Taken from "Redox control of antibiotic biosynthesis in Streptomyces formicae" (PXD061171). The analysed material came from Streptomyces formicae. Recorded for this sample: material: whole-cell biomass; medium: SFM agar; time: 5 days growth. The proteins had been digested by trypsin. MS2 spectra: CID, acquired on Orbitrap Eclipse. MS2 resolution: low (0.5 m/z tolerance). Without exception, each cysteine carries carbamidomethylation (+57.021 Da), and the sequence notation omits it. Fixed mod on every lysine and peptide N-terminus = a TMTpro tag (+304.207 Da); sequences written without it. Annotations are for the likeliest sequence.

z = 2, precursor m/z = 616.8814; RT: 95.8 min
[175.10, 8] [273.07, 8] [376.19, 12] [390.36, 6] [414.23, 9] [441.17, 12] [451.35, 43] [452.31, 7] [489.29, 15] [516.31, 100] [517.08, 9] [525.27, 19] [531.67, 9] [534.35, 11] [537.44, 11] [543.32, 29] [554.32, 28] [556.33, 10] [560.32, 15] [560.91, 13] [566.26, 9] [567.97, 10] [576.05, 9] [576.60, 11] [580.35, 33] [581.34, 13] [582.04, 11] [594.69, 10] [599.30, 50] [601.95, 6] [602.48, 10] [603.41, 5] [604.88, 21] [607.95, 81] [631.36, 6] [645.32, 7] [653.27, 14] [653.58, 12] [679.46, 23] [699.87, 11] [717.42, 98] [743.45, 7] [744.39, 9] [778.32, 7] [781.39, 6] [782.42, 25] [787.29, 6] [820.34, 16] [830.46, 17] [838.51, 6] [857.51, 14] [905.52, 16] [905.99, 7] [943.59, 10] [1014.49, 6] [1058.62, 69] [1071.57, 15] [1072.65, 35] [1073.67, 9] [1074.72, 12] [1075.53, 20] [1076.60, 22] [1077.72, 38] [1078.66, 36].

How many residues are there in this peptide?
Residue count: 8.

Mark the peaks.
175.10	y1+
516.31	y4+
631.36	y5+
744.39	y6+
857.51	y7+
376.19	b1+
489.29	b2+
602.48	b3+
717.42	b4+
830.46	b5+
943.59	b6+
1058.62	b7+
273.07	y2-NH3+
607.95	prec-H2O++

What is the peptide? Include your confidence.
ALLDLLDR - 99%

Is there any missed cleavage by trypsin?
Count: 0.